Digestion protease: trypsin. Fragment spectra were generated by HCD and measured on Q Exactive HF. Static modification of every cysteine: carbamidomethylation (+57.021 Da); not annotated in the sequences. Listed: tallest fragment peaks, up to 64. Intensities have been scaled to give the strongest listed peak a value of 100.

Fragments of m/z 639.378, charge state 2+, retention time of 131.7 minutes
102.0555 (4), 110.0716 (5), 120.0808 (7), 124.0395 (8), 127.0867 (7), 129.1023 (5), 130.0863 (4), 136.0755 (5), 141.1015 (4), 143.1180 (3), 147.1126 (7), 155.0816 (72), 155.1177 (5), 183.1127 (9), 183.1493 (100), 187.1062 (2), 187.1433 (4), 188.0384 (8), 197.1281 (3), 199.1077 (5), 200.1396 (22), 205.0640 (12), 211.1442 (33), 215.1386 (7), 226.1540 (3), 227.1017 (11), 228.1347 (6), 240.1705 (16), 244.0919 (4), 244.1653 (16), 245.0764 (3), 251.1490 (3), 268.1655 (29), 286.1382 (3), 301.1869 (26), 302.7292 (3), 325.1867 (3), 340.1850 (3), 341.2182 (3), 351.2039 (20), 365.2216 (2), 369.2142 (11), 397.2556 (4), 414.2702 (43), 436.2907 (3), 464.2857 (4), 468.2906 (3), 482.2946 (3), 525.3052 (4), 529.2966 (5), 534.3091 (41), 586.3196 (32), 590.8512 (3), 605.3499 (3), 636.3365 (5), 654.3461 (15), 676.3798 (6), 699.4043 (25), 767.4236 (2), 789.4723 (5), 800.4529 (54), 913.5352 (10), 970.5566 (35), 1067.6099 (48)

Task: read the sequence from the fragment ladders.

With a charge of 2+, the precursor at m/z 639.378 amounts to 1276.741 Da as a neutral molecule.

In the y series, reading runs from the C-terminus and begins at water plus a proton (19.018):
y1 147.1126: +128.0948 = K
y2 244.1653: +97.0527 = P
y3 301.1869: +57.0216 = G
y4 414.2702: +113.0833 = L/I
y5 529.2966: +115.0264 = D
y6 586.3196: +57.0230 = G
y7 699.4043: +113.0847 = L/I
y8 800.4529: +101.0486 = T
y9 913.5352: +113.0823 = L/I
y10 970.5566: +57.0214 = G
y11 1067.6099: +97.0533 = P
Interval from the last y ion to the full peptide (MH+): 210.14 = a gap, perhaps L/I + P

We read the b series from the N-terminus, starting from a proton (1.007):
b2 211.1442: +210.1369 = a gap, perhaps L/I + P
b4 365.2216: +154.0774 = a gap, perhaps G + P

Together the steps give [210.1369]PGLTLGDLGPK, with each open stretch written as its mass. I and L are not distinguished.

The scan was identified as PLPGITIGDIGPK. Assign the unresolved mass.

PL weighs 210.137, for the gap of 210.1369.
The peptide's calculated mass is 1276.739 Da.

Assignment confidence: secure
Fragment ions: 127.0867 [int. PG-CO]; 129.1023 [y1-H2O]; 130.0863 [y1-NH3]; 147.1126 [y1]; 155.0816 [int. PG]; 183.1493 [a2]; 187.1433 [int. IT-CO]; 197.1281 [int. IT-H2O]; 211.1442 [b2]; 215.1386 [int. IT]; 226.1540 [y2-H2O]; 244.1653 [y2]; 268.1655 [int. LPG]; 286.1382 [int. IGD]; 301.1869 [y3]; 365.2216 [b4]; 369.2142 [int. PGIT]; 414.2702 [y4]; 482.2946 [int. PGITI]; 525.3052 [y11-H2O++]; 529.2966 [y5]; 534.3091 [y11++]; 586.3196 [y6]; 590.8512 [y12++]; 699.4043 [y7]; 800.4529 [y8]; 913.5352 [y9]; 970.5566 [y10]; 1067.6099 [y11]